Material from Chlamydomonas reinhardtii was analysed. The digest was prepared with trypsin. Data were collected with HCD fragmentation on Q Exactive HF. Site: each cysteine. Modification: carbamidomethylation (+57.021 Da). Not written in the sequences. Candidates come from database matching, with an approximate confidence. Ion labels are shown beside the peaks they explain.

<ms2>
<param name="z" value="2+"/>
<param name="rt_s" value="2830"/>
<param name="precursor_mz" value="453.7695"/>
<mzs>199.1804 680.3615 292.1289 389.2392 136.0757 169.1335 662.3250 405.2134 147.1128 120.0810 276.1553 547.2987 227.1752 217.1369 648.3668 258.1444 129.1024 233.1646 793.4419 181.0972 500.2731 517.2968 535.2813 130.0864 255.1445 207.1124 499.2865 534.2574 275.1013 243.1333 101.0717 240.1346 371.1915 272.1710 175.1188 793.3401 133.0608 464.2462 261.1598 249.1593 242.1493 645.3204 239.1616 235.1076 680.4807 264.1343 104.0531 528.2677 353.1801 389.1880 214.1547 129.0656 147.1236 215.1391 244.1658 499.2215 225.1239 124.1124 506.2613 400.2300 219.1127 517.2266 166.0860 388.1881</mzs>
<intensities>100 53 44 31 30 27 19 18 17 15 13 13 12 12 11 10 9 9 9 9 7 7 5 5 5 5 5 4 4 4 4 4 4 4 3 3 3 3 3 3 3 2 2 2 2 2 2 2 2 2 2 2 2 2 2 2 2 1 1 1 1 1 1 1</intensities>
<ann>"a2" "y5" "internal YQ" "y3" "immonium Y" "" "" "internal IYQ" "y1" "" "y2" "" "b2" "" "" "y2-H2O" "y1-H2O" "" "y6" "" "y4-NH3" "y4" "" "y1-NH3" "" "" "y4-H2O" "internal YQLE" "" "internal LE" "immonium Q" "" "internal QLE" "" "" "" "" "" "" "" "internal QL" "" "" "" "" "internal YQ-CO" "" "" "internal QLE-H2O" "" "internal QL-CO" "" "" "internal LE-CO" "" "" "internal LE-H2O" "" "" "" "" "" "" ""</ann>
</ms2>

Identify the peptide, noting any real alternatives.
LIYQLEK (99%)